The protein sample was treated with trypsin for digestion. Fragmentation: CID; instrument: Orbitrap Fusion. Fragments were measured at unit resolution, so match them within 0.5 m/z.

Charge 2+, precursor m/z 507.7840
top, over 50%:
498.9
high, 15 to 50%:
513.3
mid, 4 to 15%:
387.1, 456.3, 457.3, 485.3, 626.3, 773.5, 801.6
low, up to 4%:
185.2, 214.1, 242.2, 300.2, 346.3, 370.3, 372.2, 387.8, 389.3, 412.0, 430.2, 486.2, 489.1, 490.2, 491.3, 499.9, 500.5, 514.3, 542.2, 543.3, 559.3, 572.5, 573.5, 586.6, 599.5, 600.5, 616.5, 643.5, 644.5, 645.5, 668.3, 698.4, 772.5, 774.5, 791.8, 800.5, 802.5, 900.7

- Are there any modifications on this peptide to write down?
  Yes. To be listed: a heavy SILAC label on R9.

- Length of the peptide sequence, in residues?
  Number of residues: 9.

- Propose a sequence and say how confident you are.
  1. QIFLGGVDR[Label:13C(6)15N(4)] - confident, 99%

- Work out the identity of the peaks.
  498.9 (p-H2O^2), 513.3 (y_5), 773.5 (y_7), 485.3 (b_4-NH3), 456.3 (y_4), 626.3 (y_6), 698.4 (b_7-NH3), 372.2 (b_3-NH3), 542.2 (b_5-NH3), 300.2 (y_2), 599.5 (b_6-NH3), 242.2 (b_2), 514.3 (y_5 M+1), 486.2 (b_4-NH3 M+1), 774.5 (y_7 M+1), 600.5 (b_6-NH3 M+1)

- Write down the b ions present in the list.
  b2.

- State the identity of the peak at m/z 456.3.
  The peak at m/z 456.3 is assigned to y_4, which represents the last 4 residues (GVDR), charge 1+.

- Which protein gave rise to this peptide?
  ADP/ATP translocase 1 (Slc25a4, P48962), residues 97 to 105.

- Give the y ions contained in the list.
  y2, y4, y5, y6 and y7.